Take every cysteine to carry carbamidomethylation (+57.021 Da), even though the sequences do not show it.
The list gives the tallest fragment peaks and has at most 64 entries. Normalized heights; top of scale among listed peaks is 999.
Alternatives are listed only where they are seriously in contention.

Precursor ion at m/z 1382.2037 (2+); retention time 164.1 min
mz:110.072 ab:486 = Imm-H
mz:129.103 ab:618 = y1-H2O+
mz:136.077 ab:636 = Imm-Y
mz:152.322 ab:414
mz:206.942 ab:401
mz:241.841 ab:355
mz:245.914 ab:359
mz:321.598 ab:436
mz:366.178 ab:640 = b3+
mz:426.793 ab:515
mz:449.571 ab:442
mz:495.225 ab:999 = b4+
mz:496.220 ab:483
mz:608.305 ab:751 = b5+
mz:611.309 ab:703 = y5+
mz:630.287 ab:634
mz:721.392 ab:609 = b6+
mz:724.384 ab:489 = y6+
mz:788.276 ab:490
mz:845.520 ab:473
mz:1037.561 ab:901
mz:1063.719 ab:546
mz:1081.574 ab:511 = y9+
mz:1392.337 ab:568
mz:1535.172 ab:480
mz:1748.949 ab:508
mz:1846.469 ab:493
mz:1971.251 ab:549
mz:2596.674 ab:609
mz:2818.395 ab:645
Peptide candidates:
1) EVHELLTNFNLQDEFPLLEATYK [probable, 90%]
Modified residues: none
Theoretical neutral mass: 2762.3803 Da
Error: +4.5 ppm
Matched intensity: 38%
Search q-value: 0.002
Protein: Glycerol-3-phosphate dehydrogenase [NAD(+)] 2 (GPD2, Q59W33)
Residues: 330-352
Taxon: Candida albicans
Neutral mass: 2762.393 Da
Order not shown by the fragments: E1-H3, T7-E14, F15-L17, E19-K23

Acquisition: Sample species: Candida albicans. Experimental condition: material: isolated mitochondria; extract: FASP trypsin digest. Protein digestion was performed with trypsin. Instrument: LTQ Orbitrap Elite (fragmentation by HCD).